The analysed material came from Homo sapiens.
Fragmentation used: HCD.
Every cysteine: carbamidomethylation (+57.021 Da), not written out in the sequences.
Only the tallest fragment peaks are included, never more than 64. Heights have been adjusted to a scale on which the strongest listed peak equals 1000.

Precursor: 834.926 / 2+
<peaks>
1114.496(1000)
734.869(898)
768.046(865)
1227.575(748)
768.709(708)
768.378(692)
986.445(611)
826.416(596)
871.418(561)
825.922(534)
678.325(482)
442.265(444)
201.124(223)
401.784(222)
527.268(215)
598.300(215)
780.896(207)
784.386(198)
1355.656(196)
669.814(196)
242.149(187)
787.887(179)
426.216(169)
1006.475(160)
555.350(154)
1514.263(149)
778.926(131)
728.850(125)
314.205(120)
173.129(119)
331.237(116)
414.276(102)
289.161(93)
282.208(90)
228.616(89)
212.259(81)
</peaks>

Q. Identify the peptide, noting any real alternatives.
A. SLLQIQDSWATHNR (99%)

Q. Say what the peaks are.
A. 173.129 is a2 | 201.124 is b2 | 242.149 is LQ internal | 289.161 is y2 | 314.205 is b3 | 426.216 is y3 | 442.265 is b4 | 527.268 is y4 | 555.350 is b5 | 598.300 is y5 | 669.814 is y11-NH3^2+ | 678.325 is y11^2+ | 734.869 is y12^2+ | 784.386 is y6 | 825.922 is parent-H2O^2+ | 826.416 is parent-NH3^2+ | 871.418 is y7 | 986.445 is y8 | 1114.496 is y9 | 1227.575 is y10 | 1355.656 is y11

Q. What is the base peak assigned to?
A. m/z 1114.496, ion y9, the last 9 residues (QDSWATHNR), charge 1+.

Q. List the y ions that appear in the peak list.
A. y2, y3, y4, y5, y6, y7, y8, y9, y10, y11 and y12.

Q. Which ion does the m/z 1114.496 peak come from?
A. That's y9 at m/z 1114.496, in other words the last 9 residues (QDSWATHNR), charge 1+.

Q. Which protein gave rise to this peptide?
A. BMP/retinoic acid-inducible neural-specific protein 2 (BRINP2, Q9C0B6), residues 319 to 332.